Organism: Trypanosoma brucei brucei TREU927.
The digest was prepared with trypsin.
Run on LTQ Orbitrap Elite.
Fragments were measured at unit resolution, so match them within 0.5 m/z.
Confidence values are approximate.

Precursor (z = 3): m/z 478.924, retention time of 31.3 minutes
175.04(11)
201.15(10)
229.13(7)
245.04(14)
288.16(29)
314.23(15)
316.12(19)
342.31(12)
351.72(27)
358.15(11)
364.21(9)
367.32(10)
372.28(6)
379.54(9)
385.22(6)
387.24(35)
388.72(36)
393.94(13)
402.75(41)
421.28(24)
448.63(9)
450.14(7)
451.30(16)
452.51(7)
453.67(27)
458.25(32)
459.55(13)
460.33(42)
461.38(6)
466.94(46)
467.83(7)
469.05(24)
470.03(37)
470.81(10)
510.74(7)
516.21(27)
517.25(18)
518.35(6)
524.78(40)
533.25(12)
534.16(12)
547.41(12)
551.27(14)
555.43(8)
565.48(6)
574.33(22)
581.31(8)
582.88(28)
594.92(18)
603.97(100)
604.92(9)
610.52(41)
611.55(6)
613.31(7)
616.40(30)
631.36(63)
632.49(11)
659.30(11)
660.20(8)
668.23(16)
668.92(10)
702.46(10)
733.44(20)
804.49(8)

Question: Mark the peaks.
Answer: 631.36 is y5, 402.75 is b7++, 524.78 is b9++, 387.24 is y3, 288.16 is y2, 516.21 is y4, 351.72 is y6++, 574.33 is b10++, 733.44 is b6, 533.25 is y9++, 175.04 is y1, 632.49 is y5 iso1, 367.32 is b6++, 702.46 is y6, 804.49 is b7, 229.13 is a2, 613.31 is y5-H2O, 565.48 is b10-H2O++

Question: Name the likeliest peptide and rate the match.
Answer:
  KQLFSEADEVLR | 0.99

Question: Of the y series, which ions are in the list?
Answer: y1, y2, y3, y4, y5, y6 and y9.

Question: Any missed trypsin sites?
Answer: 1: after K1.

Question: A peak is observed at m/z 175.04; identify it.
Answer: The ion y1 accounts for m/z 175.04: the last residue (R), charge 1+.